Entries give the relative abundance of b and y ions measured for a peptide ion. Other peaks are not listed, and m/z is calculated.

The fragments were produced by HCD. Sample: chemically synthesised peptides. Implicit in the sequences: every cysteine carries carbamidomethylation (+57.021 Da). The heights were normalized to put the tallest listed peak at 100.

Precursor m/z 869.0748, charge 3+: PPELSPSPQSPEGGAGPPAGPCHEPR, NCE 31
175.119 = 3 "y1" | 195.113 = 3 "b2"
272.172 = 43 "y2" | 324.155 = 8 "b3"
401.214 = 7 "y3" | 426.693 = 6 "y7++"
437.239 = 9 "b4" | 510.738 = 24 "y9++"
524.271 = 24 "b5" | 538.273 = 3 "y4"
559.264 = 100 "y10++" | 587.775 = 38 "y11++"
623.293 = 10 "y12++" | 651.804 = 9 "y13++"
680.315 = 16 "y14++" | 708.356 = 36 "b7"
744.836 = 4 "y15++" | 793.362 = 51 "y16++"
795.357 = 18 "y6" | 805.409 = 2 "b8"
836.878 = 14 "y17++" | 852.378 = 31 "y7"
923.415 = 15 "y8" | 933.468 = 23 "b9"
949.434 = 25 "y19++" | 1020.468 = 94 "y9"
1041.477 = 23 "y21++" | 1084.993 = 12 "y22++"
1117.521 = 45 "y10" | 1167.526 = 9 "b24++"
1174.542 = 38 "y11" | 1245.579 = 9 "y12"
1246.595 = 7 "b12" | 1254.582 = 7 "y25++"
1302.601 = 6 "y13" | 1303.616 = 4 "b13"
1359.622 = 15 "y14" | 1360.638 = 9 "b14"
1431.675 = 10 "b15" | 1488.697 = 18 "b16"
1585.718 = 11 "y16"

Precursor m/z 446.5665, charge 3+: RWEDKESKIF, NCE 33
166.086 = 100 "y1" | 279.170 = 7 "y2"
343.188 = 12 "b2" | 376.221 = 4 "y6++"
407.265 = 3 "y3" | 422.701 = 9 "b6++"
466.217 = 10 "b7++" | 472.230 = 34 "b3"
494.297 = 5 "y4" | 498.256 = 3 "y8++"
530.265 = 44 "b8++" | 586.807 = 15 "b9++"
587.257 = 59 "b4" | 623.340 = 4 "y5"
715.352 = 18 "b5" | 844.395 = 15 "b6"
931.427 = 10 "b7" | 1059.522 = 3 "b8"

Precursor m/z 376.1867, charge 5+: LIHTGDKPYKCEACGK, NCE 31
147.113 = 47 "y1" | 204.134 = 79 "y2"
227.175 = 4 "b2" | 362.641 = 10 "y6++"
364.165 = 100 "y3" | 364.234 = 9 "b3"
371.500 = 37 "y9+++" | 414.199 = 8 "y10+++"
426.689 = 25 "y7++" | 435.202 = 74 "y4"
471.548 = 7 "y12+++" | 505.231 = 9 "y13+++"
508.220 = 41 "y8++" | 550.917 = 17 "y14+++"
556.747 = 84 "y9++" | 564.245 = 36 "y5"
620.794 = 17 "y10++" | 637.330 = 4 "b6"
678.308 = 12 "y11++" | 706.818 = 12 "y12++"
724.275 = 84 "y6" | 757.342 = 8 "y13++"
852.370 = 38 "y7" | 1015.434 = 22 "y8"
1112.486 = 14 "y9"

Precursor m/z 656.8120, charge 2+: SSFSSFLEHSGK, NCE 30
147.113 = 9 "y1" | 175.071 = 22 "b2"
204.134 = 9 "y2" | 291.166 = 25 "y3"
322.140 = 14 "b3" | 409.172 = 10 "b4"
428.225 = 34 "y4" | 452.730 = 8 "y8++"
496.246 = 18 "y9++" | 557.268 = 27 "y5"
569.780 = 54 "y10++" | 613.296 = 17 "y11++"
670.352 = 38 "y6" | 817.420 = 45 "y7"
904.452 = 70 "y8" | 991.484 = 100 "y9"
1022.458 = 6 "b9" | 1109.490 = 2 "b10"
1138.553 = 24 "y10" | 1166.511 = 2 "b11"

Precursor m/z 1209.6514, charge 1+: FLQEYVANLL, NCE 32
245.186 = 5 "y2" | 261.160 = 36 "b2"
389.218 = 74 "b3" | 518.261 = 100 "b4"
681.324 = 63 "b5" | 780.393 = 35 "b6"
851.430 = 30 "b7" | 965.473 = 13 "b8"
1078.557 = 24 "b9"

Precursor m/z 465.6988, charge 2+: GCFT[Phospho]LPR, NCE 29
175.119 = 23 "y1" | 218.059 = 100 "b2"
272.172 = 79 "y2" | 357.173 = 4 "y5++"
385.256 = 27 "y3" | 437.188 = 19 "y6++"
566.270 = 5 "y4" | 713.338 = 10 "y5"

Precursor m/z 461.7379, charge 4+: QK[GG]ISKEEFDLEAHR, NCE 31
156.593 = 13 "y2++" | 175.119 = 29 "y1"
192.111 = 25 "y3++" | 256.632 = 5 "y4++"
296.484 = 2 "y7+++" | 312.178 = 36 "y2"
313.174 = 24 "y5++" | 370.688 = 9 "y6++"
371.204 = 5 "b2" | 382.512 = 1 "y9+++"
383.215 = 100 "y3" | 425.211 = 4 "y10+++"
444.222 = 15 "y7++" | 454.221 = 7 "y11+++"
479.254 = 3 "b7++" | 484.288 = 2 "b3"
491.916 = 5 "y12+++" | 508.743 = 7 "y8++"
512.258 = 79 "y4" | 552.788 = 2 "b8++"
572.629 = 4 "y13+++" | 573.265 = 33 "y9++"
610.301 = 6 "b9++" | 625.342 = 23 "y5"
637.312 = 4 "y10++" | 666.843 = 2 "b10++"
680.828 = 14 "y11++" | 737.370 = 7 "y12++"
740.369 = 19 "y6" | 887.437 = 9 "y7"
1016.480 = 2 "y8" | 1145.522 = 5 "y9"